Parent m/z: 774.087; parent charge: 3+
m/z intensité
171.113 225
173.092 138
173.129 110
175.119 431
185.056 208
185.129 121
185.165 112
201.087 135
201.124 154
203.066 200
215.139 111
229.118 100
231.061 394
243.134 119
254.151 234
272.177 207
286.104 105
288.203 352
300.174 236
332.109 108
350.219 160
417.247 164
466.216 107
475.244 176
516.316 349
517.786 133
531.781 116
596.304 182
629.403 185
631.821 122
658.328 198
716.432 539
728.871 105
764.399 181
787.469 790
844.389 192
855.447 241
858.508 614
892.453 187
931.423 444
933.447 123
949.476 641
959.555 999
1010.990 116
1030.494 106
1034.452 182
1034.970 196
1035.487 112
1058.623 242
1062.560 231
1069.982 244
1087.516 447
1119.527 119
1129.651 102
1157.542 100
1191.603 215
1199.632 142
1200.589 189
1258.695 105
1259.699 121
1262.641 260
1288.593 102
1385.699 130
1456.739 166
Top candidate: IVHIDGEQGIEAVTAASLVEIR
Confidence: 99%
Modifications: none | Formula: C101H170N28O34 | Cleavages seen: 16 of 21 | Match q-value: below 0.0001 | From protein: Thymidylate kinase (k2ap1, Q6B970) | Protein's organism: Myxococcus xanthus | Measured neutral mass: 2319.239 Da | Residues whose order the peaks leave open: I1-H3, I4-E7
Identified fragments: internal GI = 171.11 | internal TA = 173.09 | internal VT-CO = 173.13 | y1 = 175.12 | a2 = 185.17 | internal EA = 201.09 | internal VT = 201.12 | internal IE-CO = 215.14 | internal ID = 229.12 | internal IE = 243.13 | y2 = 288.20 | b3 = 350.22 | y3 = 417.25 | b9++ = 475.24 | y4 = 516.32 | b10++ = 531.78 | b11++ = 596.30 | y5 = 629.40 | b12++ = 631.82 | y6 = 716.43 | b7 = 764.40 | y7 = 787.47 | y8 = 858.51 | b8 = 892.45 | b9 = 949.48 | y9 = 959.56 | y10 = 1058.62 | b10 = 1062.56 | y11 = 1129.65 | b11 = 1191.60 | y12 = 1258.70 | y12 M+1 = 1259.70 | b12 = 1262.64

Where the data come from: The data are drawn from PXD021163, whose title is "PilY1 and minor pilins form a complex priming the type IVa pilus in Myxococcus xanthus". Taxon: Myxococcus xanthus DK 1622. Recorded for this sample: strain: DK1622 derivative. The proteins were cleaved with trypsin. Acquisition was done on Q Exactive.